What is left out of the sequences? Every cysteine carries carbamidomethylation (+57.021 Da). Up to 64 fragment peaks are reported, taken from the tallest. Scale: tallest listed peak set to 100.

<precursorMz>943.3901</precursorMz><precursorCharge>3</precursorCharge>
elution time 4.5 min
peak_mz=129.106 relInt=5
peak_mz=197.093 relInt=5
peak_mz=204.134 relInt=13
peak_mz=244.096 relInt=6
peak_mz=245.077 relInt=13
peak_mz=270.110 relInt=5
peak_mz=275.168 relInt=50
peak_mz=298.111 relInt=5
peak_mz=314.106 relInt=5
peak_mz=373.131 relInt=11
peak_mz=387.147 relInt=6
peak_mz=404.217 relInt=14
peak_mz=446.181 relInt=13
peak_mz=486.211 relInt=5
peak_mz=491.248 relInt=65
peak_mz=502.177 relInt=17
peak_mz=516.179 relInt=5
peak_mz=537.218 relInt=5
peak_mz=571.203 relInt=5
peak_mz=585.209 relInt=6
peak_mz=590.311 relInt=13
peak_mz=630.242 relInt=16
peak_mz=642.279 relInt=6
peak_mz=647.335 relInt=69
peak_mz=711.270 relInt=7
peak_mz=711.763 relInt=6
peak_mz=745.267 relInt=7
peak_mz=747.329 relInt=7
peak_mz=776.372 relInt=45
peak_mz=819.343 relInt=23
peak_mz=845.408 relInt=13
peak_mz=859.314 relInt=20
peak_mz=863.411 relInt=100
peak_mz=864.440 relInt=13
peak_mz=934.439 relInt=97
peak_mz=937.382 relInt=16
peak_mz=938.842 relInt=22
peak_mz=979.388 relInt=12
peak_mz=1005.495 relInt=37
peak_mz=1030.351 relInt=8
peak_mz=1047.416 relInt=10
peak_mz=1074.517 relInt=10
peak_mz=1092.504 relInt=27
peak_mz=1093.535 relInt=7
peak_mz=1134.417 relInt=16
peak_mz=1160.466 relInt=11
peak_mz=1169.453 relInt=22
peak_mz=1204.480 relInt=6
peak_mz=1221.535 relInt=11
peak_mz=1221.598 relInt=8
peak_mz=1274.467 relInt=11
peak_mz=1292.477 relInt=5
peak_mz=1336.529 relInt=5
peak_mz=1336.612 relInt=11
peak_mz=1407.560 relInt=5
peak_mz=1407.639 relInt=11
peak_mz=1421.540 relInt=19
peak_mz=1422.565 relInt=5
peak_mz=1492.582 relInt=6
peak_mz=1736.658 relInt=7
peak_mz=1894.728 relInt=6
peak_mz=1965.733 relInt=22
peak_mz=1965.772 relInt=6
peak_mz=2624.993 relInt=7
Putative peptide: DGAEEQDNSTSSAEADESAASEGVSEAGK
Match confidence: near certain, 99%
Alternatives: -
Modified residues: none; Calculated monoisotopic mass: 2827.1388 Da; Bonds covered: 21 of 28; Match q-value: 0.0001; Order not shown by the fragments: D1-A3, S9-S11, S12-A13, D16-E17, G28-K29
Labelled peaks:
| m/z | ion |
|---|---|
| 204.13 | y2 |
| 275.17 | y3 |
| 404.22 | y4 |
| 491.25 | y5 |
| 590.31 | y6 |
| 647.34 | y7 |
| 776.37 | y8 |
| 863.41 | y9 |
| 934.44 | y10 |
| 1005.50 | y11 |
| 1092.50 | y12 |
| 1336.61 | y14 |
| 1407.64 | y15 |
| 244.10 | b3 |
| 373.13 | b4 |
| 502.18 | b5 |
| 630.24 | b6 |
| 745.27 | b7 |
| 859.31 | b8 |
| 1134.42 | b11 |
| 1292.48 | b13 |
| 1421.54 | b14 |
| 1492.58 | b15 |
| 1736.66 | b17 |
| 1894.73 | b19 |
| 1965.73 | b20 |
| 2624.99 | b27 |
| 845.41 | y9-H2O |
| 1074.52 | y12-H2O |
| 1030.35 | b10-NH3 |
| 1274.47 | b13-H2O |
| 937.38 | prec-H2O^3 |
| 245.08 | internal-DE |

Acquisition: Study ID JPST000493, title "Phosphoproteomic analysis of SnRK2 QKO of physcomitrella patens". The sample: organism: Physcomitrella patens. Digestion enzyme: trypsin. Tandem mass spectra were obtained on TripleTOF 5600.